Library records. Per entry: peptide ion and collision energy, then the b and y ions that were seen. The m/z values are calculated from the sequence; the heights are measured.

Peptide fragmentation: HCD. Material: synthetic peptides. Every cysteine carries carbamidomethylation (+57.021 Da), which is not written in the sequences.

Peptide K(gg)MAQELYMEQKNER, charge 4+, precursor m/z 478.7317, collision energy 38
(175.119) 370 "y1", (273.653) 40 "y4 2+", (287.144) 30 "b4 2+", (304.162) 100 "y2", (374.186) 320 "b2",
(402.204) 70 "y6 2+", (418.204) 390 "y3", (445.223) 300 "b3", (467.724) 519 "y7 2+", (546.299) 500 "y4",
(549.256) 529 "y8 2+", (573.281) 160 "b4", (605.798) 170 "y9 2+", (670.319) 50 "y10 2+", (674.358) 619 "y5",
(702.324) 200 "b5", (803.401) 999 "y6", (934.441) 679 "y7", (1097.504) 240 "y8", (1210.589) 40 "y9"

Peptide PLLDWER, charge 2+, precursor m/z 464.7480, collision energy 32
(175.119) 150 "y1", (211.144) 320 "b2", (304.162) 20 "y2", (324.228) 20 "b3", (439.255) 30 "b4",
(490.241) 440 "y3", (605.268) 310 "y4", (718.352) 999 "y5", (831.436) 619 "y6"

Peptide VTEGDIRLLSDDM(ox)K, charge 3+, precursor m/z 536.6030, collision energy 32
(147.113) 170 "y1", (201.123) 470 "b2", (294.148) 659 "y2", (409.175) 180 "y3", (497.255) 30 "y8 2+",
(502.214) 10 "b5", (524.202) 40 "y4", (553.797) 679 "y9 2+", (611.234) 130 "y5", (611.311) 20 "y10 2+",
(639.822) 509 "y11 2+", (704.343) 989 "y12 2+", (724.318) 30 "y6", (754.867) 999 "y13 2+", (837.402) 30 "y7",
(884.484) 20 "b8", (1106.587) 10 "y9", (1278.636) 10 "y11"

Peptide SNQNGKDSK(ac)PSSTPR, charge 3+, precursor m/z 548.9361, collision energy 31
(202.082) 80 "b2", (272.172) 30 "y2", (322.672) 310 "y6 2+", (330.141) 20 "b3", (373.219) 20 "y3",
(407.725) 20 "y7 2+", (460.251) 80 "y4", (547.283) 140 "y5", (601.312) 80 "y11 2+", (644.336) 999 "y6",
(658.334) 130 "y12 2+", (722.363) 50 "y13 2+", (744.327) 30 "b7", (831.359) 120 "b8", (901.474) 20 "y8",
(1001.465) 50 "b9", (1016.501) 50 "y9"

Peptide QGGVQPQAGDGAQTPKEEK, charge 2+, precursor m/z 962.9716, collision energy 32
(186.087) 50 "b2", (243.109) 140 "b3", (276.155) 210 "y2", (342.177) 420 "b4", (405.198) 170 "y3",
(470.236) 360 "b5", (630.346) 629 "y5", (728.357) 460 "y14 2+", (731.393) 180 "y6", (766.384) 40 "b8",
(792.387) 40 "y15 2+", (859.452) 50 "y7", (870.432) 40 "y17 2+", (987.511) 420 "y9", (1102.537) 60 "y10",
(1159.559) 370 "y11", (1230.596) 200 "y12", (1455.707) 999 "y14"

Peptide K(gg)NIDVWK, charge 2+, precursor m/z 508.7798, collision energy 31
(147.113) 999 "y1", (333.192) 879 "y2", (357.188) 110 "b2", (432.261) 360 "y3", (470.272) 100 "b3",
(547.287) 470 "y4", (585.299) 180 "b4", (660.372) 649 "y5", (684.367) 290 "b5", (774.414) 669 "y6",
(870.447) 100 "b6"

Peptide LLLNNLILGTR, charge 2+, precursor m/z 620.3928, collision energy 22
(175.119) 80 "y1", (227.175) 889 "b2", (276.167) 80 "y2", (333.188) 599 "y3", (340.259) 240 "b3",
(446.272) 649 "y4", (450.767) 20 "y8 2+", (454.302) 120 "b4", (507.309) 749 "y9 2+", (559.356) 609 "y5",
(563.851) 240 "y10 2+", (568.345) 150 "b5", (672.440) 250 "y6", (681.429) 190 "b6", (786.483) 290 "y7",
(794.513) 170 "b7", (900.526) 769 "y8", (907.598) 110 "b8", (964.619) 10 "b9", (1013.610) 999 "y9",
(1065.667) 20 "b10", (1126.694) 40 "y10"

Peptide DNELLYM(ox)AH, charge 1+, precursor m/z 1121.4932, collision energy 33
(156.077) 759 "y1", (227.114) 500 "y2", (230.077) 310 "b2", (359.120) 999 "b3", (374.149) 420 "y3",
(472.204) 859 "b4", (537.213) 450 "y4", (585.288) 410 "b5", (650.297) 150 "y5", (748.351) 130 "b6",
(763.381) 50 "y6", (895.387) 40 "b7", (966.424) 20 "b8", (1006.466) 20 "y8"

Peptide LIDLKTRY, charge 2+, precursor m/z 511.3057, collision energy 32
(182.081) 110 "y1", (227.175) 110 "b2", (284.166) 20 "y4 2+", (338.182) 20 "y2", (340.708) 110 "y5 2+",
(342.202) 180 "b3", (398.222) 250 "y6 2+", (420.769) 20 "b7 2+", (439.230) 150 "y3", (454.764) 220 "y7 2+",
(567.325) 250 "y4", (680.409) 300 "y5", (795.436) 999 "y6", (908.520) 120 "y7"

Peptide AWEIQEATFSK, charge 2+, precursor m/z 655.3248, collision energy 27
(147.113) 30 "y1", (234.145) 80 "y2", (258.124) 999 "b2", (381.213) 90 "y3", (387.166) 480 "b3",
(405.703) 10 "y7 2+", (462.245) 10 "y8 2+", (482.261) 110 "y4", (500.250) 60 "b4", (553.298) 110 "y5",
(619.806) 60 "y10 2+", (628.309) 10 "b5", (682.341) 170 "y6", (757.352) 10 "b6", (810.399) 320 "y7",
(923.483) 360 "y8", (1052.526) 529 "y9"

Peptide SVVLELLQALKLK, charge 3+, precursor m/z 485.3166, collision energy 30
(147.113) 140 "y1", (187.108) 799 "b2", (260.197) 160 "y2", (286.176) 120 "b3", (350.739) 20 "y6 2+",
(388.292) 140 "y3", (399.260) 20 "b4", (407.281) 80 "y7 2+", (463.823) 160 "y8 2+", (501.376) 140 "y4",
(528.345) 360 "y9 2+", (572.413) 260 "y5", (584.887) 679 "y10 2+", (634.421) 999 "y11 2+", (641.387) 20 "b6",
(683.955) 20 "y12 2+", (700.472) 420 "y6", (813.556) 420 "y7", (926.640) 300 "y8", (1055.682) 380 "y9",
(1168.766) 40 "y10"

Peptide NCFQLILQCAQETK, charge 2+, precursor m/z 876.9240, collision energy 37
(147.113) 70 "y1", (248.160) 190 "y2", (275.081) 999 "b2", (377.203) 90 "y3", (422.149) 529 "b3",
(489.240) 10 "y8 2+", (505.262) 170 "y4", (550.208) 230 "b4", (576.299) 250 "y5", (663.292) 180 "b5",
(736.329) 430 "y6", (776.376) 40 "b6", (864.388) 210 "y7", (977.472) 539 "y8", (1090.556) 280 "y9",
(1203.640) 180 "y10", (1331.699) 40 "y11", (1478.767) 10 "y12"

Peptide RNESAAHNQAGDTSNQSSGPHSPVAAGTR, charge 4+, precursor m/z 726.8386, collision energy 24
(383.683) 260 "b7 2+", (440.705) 629 "b8 2+", (496.767) 100 "y10 2+", (504.734) 969 "b9 2+", (525.278) 60 "y11 2+",
(540.253) 789 "b10 2+", (558.263) 50 "b5", (561.247) 60 "b16 3+", (568.763) 130 "b11 2+", (612.310) 100 "y13 2+",
(626.277) 380 "b12 2+", (629.300) 170 "b6", (671.383) 360 "y7", (676.339) 50 "y14 2+", (676.801) 80 "b13 2+",
(713.665) 310 "y22 3+", (716.313) 450 "b21 3+", (720.317) 80 "b14 2+", (733.361) 140 "y15 2+", (745.324) 440 "b22 3+",
(758.416) 220 "y8", (759.352) 290 "y23 3+", (766.359) 270 "b7", (776.877) 120 "y16 2+", (783.031) 70 "y24 3+",
(827.401) 280 "y17 2+", (880.402) 50 "b8", (884.914) 120 "y18 2+", (913.425) 999 "y19 2+", (916.749) 50 "y28 3+",
(928.399) 80 "b18 2+", (948.943) 879 "y20 2+", (956.910) 70 "b19 2+", (992.527) 60 "y10", (1012.973) 310 "y21 2+",
(1069.994) 160 "y22 2+", (1136.581) 60 "y12"